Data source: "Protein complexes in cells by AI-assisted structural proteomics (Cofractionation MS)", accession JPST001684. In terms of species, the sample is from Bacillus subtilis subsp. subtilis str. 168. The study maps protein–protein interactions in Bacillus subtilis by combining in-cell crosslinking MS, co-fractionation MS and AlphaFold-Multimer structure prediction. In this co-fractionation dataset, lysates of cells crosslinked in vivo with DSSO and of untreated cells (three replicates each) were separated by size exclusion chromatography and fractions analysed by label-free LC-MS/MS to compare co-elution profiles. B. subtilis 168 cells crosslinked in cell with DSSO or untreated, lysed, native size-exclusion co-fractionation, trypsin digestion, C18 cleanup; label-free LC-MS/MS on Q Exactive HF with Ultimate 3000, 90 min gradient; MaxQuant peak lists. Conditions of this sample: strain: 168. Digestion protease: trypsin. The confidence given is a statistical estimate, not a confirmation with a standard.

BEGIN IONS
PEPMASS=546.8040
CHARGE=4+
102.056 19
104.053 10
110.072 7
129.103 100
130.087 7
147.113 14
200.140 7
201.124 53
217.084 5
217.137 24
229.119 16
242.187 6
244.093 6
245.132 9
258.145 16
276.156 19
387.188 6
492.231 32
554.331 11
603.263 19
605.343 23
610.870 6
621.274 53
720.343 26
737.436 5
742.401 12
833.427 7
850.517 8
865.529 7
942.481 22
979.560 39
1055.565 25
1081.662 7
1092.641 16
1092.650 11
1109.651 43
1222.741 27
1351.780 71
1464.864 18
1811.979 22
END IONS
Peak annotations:
- E immonium, 102.056
- M immonium, 104.053
- y1-H2O, 129.103
- y1-NH3, 130.087
- y1, 147.113
- int. VE-CO, 201.124
- int. ES, 217.084
- a2, 217.137
- int. VE, 229.119
- int. LK, 242.187
- b2, 245.132
- y2-H2O, 258.145
- y2, 276.156
- y3-H2O, 387.188
- y4, 492.231
- y5-H2O, 603.263
- y5, 621.274
- y6, 720.343
- y7, 833.427
- a10, 1081.662
- b10, 1109.651
- b11, 1222.741
- b12, 1351.780
- b13, 1464.864
- y16, 1811.979
Likeliest peptide: MLKPLGDRVVIELVESEEK (prob. 99%)
Elemental formula: C96H166N24O31S
Precursor error: -0.1 ppm
Explained intensity: 75%
Backbone bonds with an ion: 10 of 18
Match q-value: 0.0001
Source protein: Co-chaperonin GroES (groES, P28599)
Location: 1-19
Observed mass: 2183.187 Da
Order not shown by the fragments: M1-L2, P4-V10, S16-E17